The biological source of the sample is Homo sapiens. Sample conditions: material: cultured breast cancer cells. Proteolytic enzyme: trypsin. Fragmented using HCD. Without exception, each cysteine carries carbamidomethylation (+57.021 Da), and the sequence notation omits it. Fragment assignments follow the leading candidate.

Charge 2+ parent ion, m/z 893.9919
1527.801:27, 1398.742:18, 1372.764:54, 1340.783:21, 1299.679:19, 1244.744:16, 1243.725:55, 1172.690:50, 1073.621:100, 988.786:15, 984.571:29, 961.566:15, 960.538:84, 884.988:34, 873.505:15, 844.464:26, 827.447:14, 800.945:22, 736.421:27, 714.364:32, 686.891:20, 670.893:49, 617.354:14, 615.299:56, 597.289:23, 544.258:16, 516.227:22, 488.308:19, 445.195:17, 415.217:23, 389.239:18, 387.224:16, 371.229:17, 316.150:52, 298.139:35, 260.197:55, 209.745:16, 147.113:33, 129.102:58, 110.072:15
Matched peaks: 147.113 [y1 +K], 260.197 [y2 +L], 389.239 [y3 +E], 488.308 [y4 +V], 617.354 [y5 +E], 873.505 [y7 +QK], 960.538 [y8 +S], 1073.621 [y9 +L], 1172.690 [y10 +V], 1243.725 [y11 +A], 1372.764 [y12 +E], 686.891 [y12^2], 736.421 [y13^2 +V], 800.945 [y14^2 +E], 844.464 [y15^2 +S], 316.150 [b3 +VSE], 415.217 [b4 +V], 544.258 [b5 +E], 615.299 [b6 +A], 714.364 [b7 +V], 827.447 [b8 +L], 1299.679 [b12], 1398.742 [b13 +V], 1527.801 [b14 +E], 129.102 [y1-H2O], 371.229 [y3-H2O], 298.139 [b3-H2O], 597.289 [b6-H2O], 387.224 [a4], 884.988 [precursor-H2O^2], 445.195 [internal SEVE]
Best match: VSEVEAVLSQKEVELK, probability 0.99
PTMs: none
Precursor error: -1.8 ppm
Share of listed intensity explained: 84%
Source protein: Citron Rho-interacting kinase (CIT, O14578)
Precursor neutral mass: 1785.969 Da